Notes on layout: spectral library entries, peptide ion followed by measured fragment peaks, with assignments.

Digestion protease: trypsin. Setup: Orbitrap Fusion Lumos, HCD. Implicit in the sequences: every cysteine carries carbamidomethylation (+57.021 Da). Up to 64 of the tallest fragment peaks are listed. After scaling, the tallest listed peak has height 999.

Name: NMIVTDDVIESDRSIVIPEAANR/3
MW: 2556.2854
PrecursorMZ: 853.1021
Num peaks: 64
110.072 29
120.081 92
126.092 32
129.103 107
136.076 143
147.113 51
153.066 41
159.092 47
170.093 294
173.452 46
175.119 61 y1
183.150 30
185.165 63 int IV-CO
200.140 32
201.124 33 int VT
213.160 37 int IV
215.140 32 int IE-CO
218.096 410 a2
243.135 52 int IE
244.166 29
246.092 448 b2
258.146 38
283.145 55
329.171 42 y6^2
331.181 36 a3
342.149 35 b3-NH3
359.176 571 b3
361.173 29
394.214 34
431.237 46 y4
458.245 93 b4
586.795 109
613.356 46 y11^2
657.333 149 y6
676.370 77
687.384 33
714.385 46 y13^2
750.028 93
770.412 46 y7
778.906 56 y14^2
794.881 29
835.447 82 y15^2
851.123 37
851.416 30
855.439 73
869.484 65 y8
884.983 86 y16^2
942.497 82 y17^2
942.998 105 y17^2 13C
1000.010 190 y18^2
1002.976 30
1018.499 31
1034.037 44
1041.526 33 y19-H2O^2
1050.534 701 y19^2
1075.059 53
1076.516 45
1091.062 40
1100.068 999 y20^2
1112.004 39
1124.541 61
1156.610 435 y21^2
1172.580 121
1227.123 39
Probability: 0.99

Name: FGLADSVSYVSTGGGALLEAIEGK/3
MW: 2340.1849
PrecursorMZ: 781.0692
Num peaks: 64
120.081 304 Imm-F
129.102 156 y1-H2O
136.076 507 Imm-Y
147.113 85 y1
157.134 72 int LA-CO
173.448 148
185.129 79 int LA
187.108 63 y2-NH3
199.181 88
204.135 408 y2
205.097 156 b2
228.098 78
242.150 133 int GLA
243.134 103 int LE
314.172 69 int LEA
315.167 206 y3-H2O
318.182 211 b3
332.161 70
333.178 445 y3
356.194 72
360.153 92
389.219 91 b4
419.194 75
427.257 64 int ALLE
431.190 116
446.263 252 y4
461.720 94
504.247 197 b5
517.300 394 y5
520.259 74
554.771 71
605.294 64
608.334 64 y13^2
628.331 71 y6-H2O
633.805 77
634.306 96
646.343 783 y6
672.336 99 b7-H2O
690.346 185 b7
699.832 78
719.385 252
741.359 68
759.366 143 b8-H2O
759.427 999 y7
777.380 146 b8
872.511 600 y8
904.423 158
922.433 240 b9-H2O
940.443 250 b9
943.547 155 y9
946.513 88
947.533 116
1000.568 309 y10
1021.499 142 b10-H2O
1039.513 227 b10
1057.592 501 y11
1108.533 114 b11-H2O
1114.612 744 y12
1118.598 93
1215.660 225 y13
1249.641 92
1266.668 180
1302.693 343 y14
1469.697 80 b16
Probability: 0.99

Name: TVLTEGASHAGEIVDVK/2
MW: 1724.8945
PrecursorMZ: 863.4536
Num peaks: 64
120.081 162
126.055 93
129.103 455 y1-H2O
130.087 226 y1-NH3
136.076 593
138.055 142
144.066 132
147.113 541 y1
173.129 999 a2
173.455 95
175.120 166
181.050 105
186.077 154
196.097 112
197.129 109 int LT-H2O
201.124 933 b2
204.087 107
215.140 205 int LT
228.172 98 y2-H2O
235.145 370
246.182 913 y2
258.109 157 int EGA
263.140 235
267.117 174
299.140 127
314.209 243 b3
327.135 101
361.210 312 y3
397.246 125 b4-H2O
415.256 95 b4
426.204 131
460.279 146 y4
526.290 92 b5-H2O
573.363 103 y5
591.812 101 y12^2
637.361 158
686.350 169
706.858 257 y14^2
759.426 210 y7
763.399 352 y15^2
821.768 95
830.465 240 y8
854.954 114
865.408 147
865.935 104
936.456 115
937.444 194
947.517 116
953.438 91
967.514 255
1054.555 293 y10
1125.592 108 y11
1146.597 91
1153.553 149 b12
1167.535 144
1182.615 391 y12
1200.588 113
1204.625 99
1232.149 119
1266.631 110 b13
1280.617 123
1311.660 153 y13
1412.706 202 y14
1480.733 203 b15
Probability: 0.99

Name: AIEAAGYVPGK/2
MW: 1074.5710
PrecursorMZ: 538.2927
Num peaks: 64
84.045 154 Imm-E-H2O
84.081 195 Imm-K-NH3
86.097 999 Imm-L/I
87.056 57
101.071 61
102.055 127 Imm-E
104.053 67
110.072 154
115.087 80
120.081 195
129.103 414 y1-H2O
130.087 93 y1-NH3
131.082 128
136.076 360 Imm-Y
143.082 50
143.119 210
147.113 173 y1
149.046 47
157.134 417 a2
159.077 222
171.114 53
171.150 58
173.129 134
175.120 75
183.114 49
185.129 142 b2
185.166 100
187.072 57
187.145 174
193.098 187
199.181 95
201.124 196
204.135 93 y2
213.161 48
215.140 155
226.120 77
229.119 73
242.187 81
249.161 59
275.173 55
299.063 142
301.188 352 y3
310.177 63
312.157 48
314.173 50 b3
330.167 95
401.241 47
424.221 55
534.255 141
587.284 71
588.824 83
602.389 54
620.342 74 y6
646.348 81
647.340 149
660.432 90
691.379 60 y7
762.416 68 y8
791.374 153
848.418 50
849.408 53
861.433 107
891.459 64 y9
962.481 47
Probability: 0.99